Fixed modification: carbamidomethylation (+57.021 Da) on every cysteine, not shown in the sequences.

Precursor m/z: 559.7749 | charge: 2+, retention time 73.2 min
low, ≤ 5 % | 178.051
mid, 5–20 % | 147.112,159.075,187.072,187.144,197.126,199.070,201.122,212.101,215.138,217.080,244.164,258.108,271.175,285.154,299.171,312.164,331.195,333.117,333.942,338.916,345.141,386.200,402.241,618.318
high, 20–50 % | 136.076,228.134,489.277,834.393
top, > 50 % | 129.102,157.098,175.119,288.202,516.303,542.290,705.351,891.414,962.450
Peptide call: (+43.01)-LAGESESNLR
Certainty: good, 90%
PTMs: carbamylation on the N-terminus
Calculated monoisotopic mass: 1117.5364 Da
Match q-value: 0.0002
Protein's organism: Homo sapiens
Explained peaks:
mz,ion
175.119,y(1)
288.202,y(2)
402.241,y(3)
489.277,y(4)
618.318,y(5)
705.351,y(6)
834.393,y(7)
891.414,y(8)
962.450,y(9)
157.098,b(1)
228.134,b(2)
285.154,b(3)
271.175,y(2)-NH3
129.102,a(1)
159.075,internal-GE-CO
187.072,internal-GE
199.070,internal-ES-H2O
217.080,internal-ES
258.108,internal-AGE
345.141,internal-AGES

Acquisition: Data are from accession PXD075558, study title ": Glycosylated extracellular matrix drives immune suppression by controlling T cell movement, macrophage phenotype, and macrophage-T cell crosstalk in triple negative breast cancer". Biological source: Homo sapiens. enzyme=trypsin. The spectra were recorded on Q Exactive.